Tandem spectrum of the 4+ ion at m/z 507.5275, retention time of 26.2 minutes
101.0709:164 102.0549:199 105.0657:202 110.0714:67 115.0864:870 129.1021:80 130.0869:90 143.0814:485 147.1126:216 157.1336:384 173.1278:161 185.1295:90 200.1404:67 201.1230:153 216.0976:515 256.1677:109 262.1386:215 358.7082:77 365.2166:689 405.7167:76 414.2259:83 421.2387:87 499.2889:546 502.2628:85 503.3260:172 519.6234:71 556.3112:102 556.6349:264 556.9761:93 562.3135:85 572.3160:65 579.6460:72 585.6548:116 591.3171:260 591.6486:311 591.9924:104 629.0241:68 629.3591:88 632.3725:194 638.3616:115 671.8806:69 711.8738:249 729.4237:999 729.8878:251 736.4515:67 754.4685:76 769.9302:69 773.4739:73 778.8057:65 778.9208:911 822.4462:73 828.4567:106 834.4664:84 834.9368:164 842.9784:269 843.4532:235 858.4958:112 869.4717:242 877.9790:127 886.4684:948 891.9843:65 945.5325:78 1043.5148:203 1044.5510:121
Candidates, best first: {"AAISQVDRLQSEPESIRK": 0.99}
Chemical formula: C85H147N27O30 | Monoisotopic mass: 2026.0807 Da | Explained intensity: 62% | Protein's organism: Homo sapiens | Residues whose order the peaks leave open: V6-D7, R8-E12, S15-R17
Identified fragments:
101.0709 164 immonium Q
102.0549 199 immonium E
105.0657 202 ?
110.0714 67 ?
115.0864 870 a2+
129.1021 80 y1-H2O+
130.0869 90 y1-NH3+
143.0814 485 b2+
147.1126 216 y1+
157.1336 384 internal-AI-CO
173.1278 161 internal-IS-CO
185.1295 90 internal-AI
200.1404 67 y3-NH3++
201.1230 153 internal-IS
216.0976 515 internal-SQ
256.1677 109 b3+
262.1386 215 ?
358.7082 77 ?
365.2166 689 y6++
405.7167 76 ?
414.2259 83 ?
421.2387 87 ?
499.2889 546 ?
502.2628 85 ?
503.3260 172 y4+
519.6234 71 y13+++
556.3112 102 ?
556.6349 264 ?
556.9761 93 ?
562.3135 85 y14+++
572.3160 65 ?
579.6460 72 ?
585.6548 116 ?
591.3171 260 y15+++
591.6486 311 y15+++ iso1
591.9924 104 ?
629.0241 68 ?
629.3591 88 ?
632.3725 194 y5+
638.3616 115 ?
671.8806 69 y11++
711.8738 249 ?
729.4237 999 y6+
729.8878 251 ?
736.4515 67 ?
754.4685 76 ?
769.9302 69 y13-H2O++
773.4739 73 ?
778.8057 65 ?
778.9208 911 y13++
822.4462 73 ?
828.4567 106 ?
834.4664 84 ?
834.9368 164 ?
842.9784 269 ?
843.4532 235 ?
858.4958 112 ?
869.4717 242 ?
877.9790 127 ?
886.4684 948 y15++
891.9843 65 ?
945.5325 78 ?
1043.5148 203 ?
1044.5510 121 ?

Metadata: The sample was taken from Homo sapiens. The fragments were produced by HCD.